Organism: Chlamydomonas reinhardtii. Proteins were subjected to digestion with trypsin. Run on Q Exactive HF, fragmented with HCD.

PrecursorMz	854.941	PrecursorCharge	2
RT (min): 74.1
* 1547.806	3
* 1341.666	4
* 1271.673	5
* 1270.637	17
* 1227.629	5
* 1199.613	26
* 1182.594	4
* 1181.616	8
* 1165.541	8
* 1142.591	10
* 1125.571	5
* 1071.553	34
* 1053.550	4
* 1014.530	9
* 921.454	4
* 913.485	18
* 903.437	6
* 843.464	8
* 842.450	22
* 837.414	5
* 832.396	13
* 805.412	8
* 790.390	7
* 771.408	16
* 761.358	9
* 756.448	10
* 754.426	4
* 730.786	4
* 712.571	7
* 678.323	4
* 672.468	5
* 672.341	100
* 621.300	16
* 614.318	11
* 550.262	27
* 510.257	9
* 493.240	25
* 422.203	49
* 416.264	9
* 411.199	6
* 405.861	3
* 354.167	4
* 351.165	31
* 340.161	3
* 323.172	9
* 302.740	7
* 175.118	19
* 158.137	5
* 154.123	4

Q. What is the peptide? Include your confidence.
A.
1. QPAAAAGAGTAAVPGGGAASR (prob. 99%)

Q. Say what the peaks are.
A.
672.341: y8
422.203: b5-NH3
1071.553: y13
351.165: b4-NH3
550.262: b7-NH3
1199.613: y15
493.240: b6-NH3
842.450: y10
175.118: y1
913.485: y11
1270.637: y16
771.408: y9
621.300: b8-NH3
1142.591: y14
1014.530: y12
1181.616: y15-H2O
411.199: internal PGGGAA
1125.571: y14-NH3
1341.666: y17
678.323: b9-NH3
921.454: b12-NH3
1182.594: y15-NH3
1053.550: y13-H2O
340.161: internal PGGGA

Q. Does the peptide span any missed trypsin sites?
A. Zero.

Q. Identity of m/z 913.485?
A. m/z 913.485 corresponds to y11, i.e. the last 11 residues (AAVPGGGAASR), charge 1+.

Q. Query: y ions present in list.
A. y1, y8, y9, y10, y11, y12, y13, y14, y15, y16 and y17.